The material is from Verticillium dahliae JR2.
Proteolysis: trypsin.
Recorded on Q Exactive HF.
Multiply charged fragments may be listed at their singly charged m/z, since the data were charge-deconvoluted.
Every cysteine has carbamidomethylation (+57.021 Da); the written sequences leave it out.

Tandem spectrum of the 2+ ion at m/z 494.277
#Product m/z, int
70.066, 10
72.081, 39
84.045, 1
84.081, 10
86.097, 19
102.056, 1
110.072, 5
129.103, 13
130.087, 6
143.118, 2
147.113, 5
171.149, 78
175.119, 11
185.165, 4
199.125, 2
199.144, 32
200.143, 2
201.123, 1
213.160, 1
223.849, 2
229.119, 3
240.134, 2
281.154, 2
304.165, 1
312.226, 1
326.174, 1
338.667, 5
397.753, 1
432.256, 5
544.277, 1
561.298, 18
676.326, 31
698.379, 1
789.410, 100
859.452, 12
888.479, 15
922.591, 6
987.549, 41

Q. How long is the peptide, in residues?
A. Residues: 8.

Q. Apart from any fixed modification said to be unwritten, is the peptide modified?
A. The answer is no.

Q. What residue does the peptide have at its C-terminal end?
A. Arginine, symbol R.

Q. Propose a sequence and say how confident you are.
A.
1. VVLDEKER, very strong

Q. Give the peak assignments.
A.
imm V 72.081
imm E-H2O 84.045
imm K-NH3 84.081
imm L/I 86.097
imm E 102.056
a(2) 171.149
y(1) 175.119
internal-VL-CO 185.165
b(2) 199.144
internal-LD-CO 201.123
internal-VL 213.160
internal-LD 229.119
y(4)²⁺ 281.154
y(2) 304.165
b(3) 312.226
y(5)²⁺ 338.667
y(3) 432.256
y(4)-NH3 544.277
y(4) 561.298
y(5) 676.326
y(6) 789.410
y(7) 888.479
precursor 987.549

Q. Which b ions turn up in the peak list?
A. b2 and b3.

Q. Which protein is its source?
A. 40S ribosomal protein S7 (BJF96_g3315, A0A2J8D313), residues 160 to 167.

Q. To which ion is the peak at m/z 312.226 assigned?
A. You are looking at b(3) at m/z 312.226, which corresponds to the first 3 residues (VVL), charge 1+.

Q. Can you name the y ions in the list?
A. y1, y2, y3, y4, y5, y6 and y7.